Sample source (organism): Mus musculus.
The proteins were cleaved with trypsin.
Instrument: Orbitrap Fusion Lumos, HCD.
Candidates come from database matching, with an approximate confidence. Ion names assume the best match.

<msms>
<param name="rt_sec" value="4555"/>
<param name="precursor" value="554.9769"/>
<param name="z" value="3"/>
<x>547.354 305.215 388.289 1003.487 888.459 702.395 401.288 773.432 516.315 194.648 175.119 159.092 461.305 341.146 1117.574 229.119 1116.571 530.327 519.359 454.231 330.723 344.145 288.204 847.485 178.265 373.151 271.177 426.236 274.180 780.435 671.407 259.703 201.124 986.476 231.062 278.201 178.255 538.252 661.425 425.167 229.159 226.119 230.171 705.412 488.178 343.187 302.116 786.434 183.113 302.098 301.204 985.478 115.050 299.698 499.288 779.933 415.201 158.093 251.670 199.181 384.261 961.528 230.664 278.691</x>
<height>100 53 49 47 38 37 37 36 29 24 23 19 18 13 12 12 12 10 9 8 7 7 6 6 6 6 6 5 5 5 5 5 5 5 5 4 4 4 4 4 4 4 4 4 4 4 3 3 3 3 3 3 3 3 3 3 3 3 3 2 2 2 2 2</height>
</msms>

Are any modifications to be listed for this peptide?
Yes, namely a TMTpro tag on K2.

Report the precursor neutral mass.
The m/z less the proton mass (1.00728), all multiplied by 3, is 1661.909 Da.

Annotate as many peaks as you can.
{"y1+ +R": 175.12, "y2+ +L": 288.20, "y3+ +L": 401.29, "y4+ +D": 516.32, "y5+ +W": 702.40, "y6+ +A": 773.43, "y7+ +D": 888.46, "y8+ +D": 1003.49, "y9+ +L": 1116.57, "b2+ +NK[+304.2071]": 547.35, "b2++": 274.18, "b3++ +L": 330.72, "b6+ +DDA": 961.53, "y1-NH3+": 158.09, "y2-NH3+": 271.18, "y3-NH3+": 384.26, "y4-NH3+": 499.29, "y5-NH3++": 343.19, "y8-H2O+": 985.48, "b2-NH3+": 530.33, "a2+": 519.36, "int(LD-CO)": 201.12, "int(LD)": 229.12, "int(DD)": 231.06, "int(DDA)": 302.10, "int(WD)": 302.12, "int(LDD)": 344.15, "int(DAW)": 373.15, "int(WDL)": 415.20, "int(DDAW)": 488.18, "int(K[+304.2071]LD)": 661.43, "Imm-W": 159.09, "whole tag": 305.22, "y9+ isotope": 1117.57}

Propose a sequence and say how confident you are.
1. NK[+304.2071]LDDAWDLLR (99%)

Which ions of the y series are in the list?
y1, y2, y3, y4, y5, y6, y7, y8 and y9.

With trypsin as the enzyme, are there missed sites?
Missed sites: 1, after K2.